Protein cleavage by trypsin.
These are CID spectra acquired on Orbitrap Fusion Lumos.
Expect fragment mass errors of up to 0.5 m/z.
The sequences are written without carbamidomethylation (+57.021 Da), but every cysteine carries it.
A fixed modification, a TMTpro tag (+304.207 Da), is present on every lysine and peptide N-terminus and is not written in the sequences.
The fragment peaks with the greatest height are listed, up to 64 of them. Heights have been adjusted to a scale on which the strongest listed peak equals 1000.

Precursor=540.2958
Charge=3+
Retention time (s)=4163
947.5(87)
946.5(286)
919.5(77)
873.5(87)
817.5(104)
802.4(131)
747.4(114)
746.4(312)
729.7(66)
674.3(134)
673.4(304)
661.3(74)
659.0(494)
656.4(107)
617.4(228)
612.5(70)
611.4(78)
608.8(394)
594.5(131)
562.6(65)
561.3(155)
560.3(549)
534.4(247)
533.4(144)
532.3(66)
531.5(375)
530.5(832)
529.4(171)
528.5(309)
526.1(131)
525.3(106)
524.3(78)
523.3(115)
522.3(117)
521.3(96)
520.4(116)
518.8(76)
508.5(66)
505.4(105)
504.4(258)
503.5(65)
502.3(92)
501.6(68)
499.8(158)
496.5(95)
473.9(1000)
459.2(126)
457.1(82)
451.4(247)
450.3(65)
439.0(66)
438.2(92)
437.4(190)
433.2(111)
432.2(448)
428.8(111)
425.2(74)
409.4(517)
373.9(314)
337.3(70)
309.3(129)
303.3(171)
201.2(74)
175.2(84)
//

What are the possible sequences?
QALEAELQEQR
Conf.: confident

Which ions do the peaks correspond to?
{"473.9": "b6++", "530.5": "b7++", "560.3": "y4+", "409.4": "b5++", "659.0": "b9++", "432.2": "y3+", "373.9": "b4++", "746.4": "b4+", "673.4": "y5+", "946.5": "b6+", "504.4": "b2+", "534.4": "p-H2O+++", "617.4": "b3+", "437.4": "y7++", "303.3": "y2+", "561.3": "y4+ isotope", "674.3": "y5+ isotope", "802.4": "y6+", "747.4": "b4+ isotope", "656.4": "y5-NH3+", "505.4": "b2+ isotope", "817.5": "b5+", "873.5": "y7+", "947.5": "b6+ isotope", "175.2": "y1+", "337.3": "y5++"}

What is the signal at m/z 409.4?
The ion b5++ accounts for m/z 409.4: the first 5 residues (QALEA), charge 2+.

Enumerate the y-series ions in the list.
y1, y2, y3, y4, y5, y6 and y7.

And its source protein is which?
Golgin subfamily A member 4 (Golga4, Q5U4E6), residues 765 to 775.

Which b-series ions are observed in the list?
b2, b3, b4, b5, b6, b7 and b9.